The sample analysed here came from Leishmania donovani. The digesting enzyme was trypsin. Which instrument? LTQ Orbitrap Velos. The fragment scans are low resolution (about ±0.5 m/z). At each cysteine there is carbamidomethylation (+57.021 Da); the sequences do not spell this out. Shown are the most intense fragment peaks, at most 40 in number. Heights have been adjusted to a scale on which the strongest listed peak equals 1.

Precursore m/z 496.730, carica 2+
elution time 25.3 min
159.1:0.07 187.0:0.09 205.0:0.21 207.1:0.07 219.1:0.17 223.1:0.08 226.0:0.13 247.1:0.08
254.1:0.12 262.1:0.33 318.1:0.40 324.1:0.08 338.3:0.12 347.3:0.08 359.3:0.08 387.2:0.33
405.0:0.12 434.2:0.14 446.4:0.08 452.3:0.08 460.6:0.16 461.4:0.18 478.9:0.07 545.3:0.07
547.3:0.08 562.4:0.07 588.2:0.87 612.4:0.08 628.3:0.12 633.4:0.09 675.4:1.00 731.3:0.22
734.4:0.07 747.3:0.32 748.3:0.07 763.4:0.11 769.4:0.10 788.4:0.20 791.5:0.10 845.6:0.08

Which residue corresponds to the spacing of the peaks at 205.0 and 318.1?
The gap is 113.1, which matches leucine or isoleucine (L/I), residue mass 113.1.

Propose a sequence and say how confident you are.
M(+15.99)GLSPNDSR [99%]

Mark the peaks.
| m/z | ion |
|---|---|
| 262.1 | y2 |
| 588.2 | y5 |
| 675.4 | y6 |
| 338.3 | y6²⁺ |
| 788.4 | y7 |
| 205.0 | b2 |
| 318.1 | b3 |
| 731.3 | b7 |
| 187.0 | b2-H2O |
| 387.2 | b4-H2O |